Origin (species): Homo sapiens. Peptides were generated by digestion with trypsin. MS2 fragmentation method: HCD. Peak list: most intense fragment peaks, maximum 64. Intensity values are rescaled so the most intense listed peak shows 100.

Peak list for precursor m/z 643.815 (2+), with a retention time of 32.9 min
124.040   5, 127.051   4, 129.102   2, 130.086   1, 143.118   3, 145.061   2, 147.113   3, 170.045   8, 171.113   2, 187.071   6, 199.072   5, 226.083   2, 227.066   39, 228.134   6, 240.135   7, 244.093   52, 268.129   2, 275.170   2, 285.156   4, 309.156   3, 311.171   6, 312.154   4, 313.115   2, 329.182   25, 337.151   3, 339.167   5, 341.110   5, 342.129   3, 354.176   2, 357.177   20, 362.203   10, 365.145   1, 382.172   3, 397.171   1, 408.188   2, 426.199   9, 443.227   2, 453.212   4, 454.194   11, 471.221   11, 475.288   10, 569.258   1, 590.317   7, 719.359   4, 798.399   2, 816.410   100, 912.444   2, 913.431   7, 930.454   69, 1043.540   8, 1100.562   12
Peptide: AN[+0.9840]GINPEDLSQK - very strong, 99%
Elemental formula: C53H87N15O22; Theoretical neutral mass: 1285.6150 Da; Matched intensity: 87%; Observed mass: 1285.615 Da; Order taken from the database: A1-N2
Labelled peaks: 129.102 -> y1-H2O, 130.086 -> y1-NH3, 143.118 -> internal GI-CO, 147.113 -> y1, 170.045 -> b2-NH3, 171.113 -> internal GI, 187.071 -> b2, 226.083 -> b3-H2O, 227.066 -> b3-NH3, 228.134 -> internal IN, 244.093 -> b3, 275.170 -> y2, 285.156 -> internal GIN, 329.182 -> a4, 339.167 -> b4-H2O, 342.129 -> internal PED, 357.177 -> b4, 362.203 -> y3, 443.227 -> a5, 453.212 -> b5-H2O, 454.194 -> b5-NH3, 471.221 -> b5, 475.288 -> y4, 590.317 -> y5, 719.359 -> y6, 798.399 -> y7-H2O, 816.410 -> y7, 912.444 -> y8-H2O, 913.431 -> y8-NH3, 930.454 -> y8, 1043.540 -> y9, 1100.562 -> y10